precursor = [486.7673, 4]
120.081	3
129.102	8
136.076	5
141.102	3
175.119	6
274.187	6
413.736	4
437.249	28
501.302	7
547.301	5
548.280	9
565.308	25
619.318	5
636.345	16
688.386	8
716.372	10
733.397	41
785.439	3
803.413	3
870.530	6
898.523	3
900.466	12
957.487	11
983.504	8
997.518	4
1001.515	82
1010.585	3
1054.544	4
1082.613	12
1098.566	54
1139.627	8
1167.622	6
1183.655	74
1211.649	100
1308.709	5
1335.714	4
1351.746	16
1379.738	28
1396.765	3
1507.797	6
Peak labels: Imm-F = 120.081; Imm-Y = 136.076; y1 = 175.119; y2 = 274.187; y3 = 437.249; y4-18 = 547.301; y4-17 = 548.280; y4 = 565.308; y5-17 = 619.318; y5 = 636.345; y6-17 = 716.372; y6 = 733.397; int PDIRRF = 785.439; b8-18 = 983.504; b8 = 1001.515; b9 = 1098.566; a10 = 1183.655; b10 = 1211.649; b11 = 1308.709; a12 = 1351.746; b12 = 1379.738; b13 = 1507.797
Top hit: TPDIRRFDPIPAQYVR
How sure: 0.99
Calculated mass: 1943.0377 Da
Backbone bonds with an ion: 8 of 15
Measured neutral mass: 1943.040 Da
Residues whose order the peaks leave open: T1-D8

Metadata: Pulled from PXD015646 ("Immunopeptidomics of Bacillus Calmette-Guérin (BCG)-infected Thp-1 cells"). Proteolytic digestion was not part of the sample preparation. Mass spectrometer: Orbitrap Fusion Lumos.